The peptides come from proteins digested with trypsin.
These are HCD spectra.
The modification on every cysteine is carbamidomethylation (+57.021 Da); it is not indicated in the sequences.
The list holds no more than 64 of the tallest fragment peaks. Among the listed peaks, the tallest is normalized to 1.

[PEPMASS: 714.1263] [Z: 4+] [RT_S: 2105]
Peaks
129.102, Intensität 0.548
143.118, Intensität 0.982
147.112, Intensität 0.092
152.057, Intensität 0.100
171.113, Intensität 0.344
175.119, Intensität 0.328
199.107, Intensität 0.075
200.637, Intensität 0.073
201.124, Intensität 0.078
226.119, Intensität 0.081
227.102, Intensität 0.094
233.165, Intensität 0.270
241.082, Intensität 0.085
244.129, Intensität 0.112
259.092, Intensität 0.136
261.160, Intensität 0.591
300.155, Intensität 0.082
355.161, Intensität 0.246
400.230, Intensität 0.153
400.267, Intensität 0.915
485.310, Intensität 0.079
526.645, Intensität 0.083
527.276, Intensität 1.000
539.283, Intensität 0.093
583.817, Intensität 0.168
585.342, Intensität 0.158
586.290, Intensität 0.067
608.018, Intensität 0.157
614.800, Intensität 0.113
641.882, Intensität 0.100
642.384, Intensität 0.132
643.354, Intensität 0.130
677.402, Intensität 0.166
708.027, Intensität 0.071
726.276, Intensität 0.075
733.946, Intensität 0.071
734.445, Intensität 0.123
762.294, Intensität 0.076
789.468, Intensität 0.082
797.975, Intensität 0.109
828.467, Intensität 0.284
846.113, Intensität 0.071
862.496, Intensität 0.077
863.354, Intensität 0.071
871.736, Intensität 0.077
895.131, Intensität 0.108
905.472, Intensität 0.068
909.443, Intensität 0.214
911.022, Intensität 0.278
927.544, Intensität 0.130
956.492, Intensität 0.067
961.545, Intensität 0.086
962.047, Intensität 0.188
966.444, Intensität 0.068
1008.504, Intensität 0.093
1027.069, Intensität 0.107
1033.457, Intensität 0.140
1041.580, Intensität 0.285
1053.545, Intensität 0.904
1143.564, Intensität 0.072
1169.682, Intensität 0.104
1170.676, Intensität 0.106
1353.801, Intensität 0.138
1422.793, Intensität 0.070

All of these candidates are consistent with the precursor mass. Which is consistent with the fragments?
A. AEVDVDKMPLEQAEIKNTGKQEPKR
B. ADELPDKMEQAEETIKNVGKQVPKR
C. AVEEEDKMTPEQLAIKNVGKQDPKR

Candidate C: AVEEEDKMTPEQLAIKNVGKQDPKR. Matches (b and y ions) = 4 for A, 3 for B and 22 for C.

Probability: 0.99
Matched peaks:
a2: 143.118
b2: 171.113
y1: 175.119
TP internal: 199.107
y3(2+): 200.637
PE internal: 227.102
EE-18 internal: 241.082
DK internal: 244.129
EE internal: 259.092
b3: 300.155
PEQ internal: 355.161
y3: 400.267
PEQLA internal: 539.283
y10(2+): 585.342
y11(2+): 641.882
y11(2+) iso1: 642.384
y5: 643.354
y12(2+): 677.402
y13(2+): 733.946
y13(2+) iso1: 734.445
y14-17(2+): 789.468
y14(2+): 797.975
y7: 828.467
y15(2+): 862.496
y23(3+): 895.131
y16(2+): 911.022
y8: 927.544
y17(2+): 961.545
y17(2+) iso1: 962.047
y18(2+): 1027.069
b9: 1033.457
y9: 1041.580
y10: 1169.682
y10 iso1: 1170.676
y12: 1353.801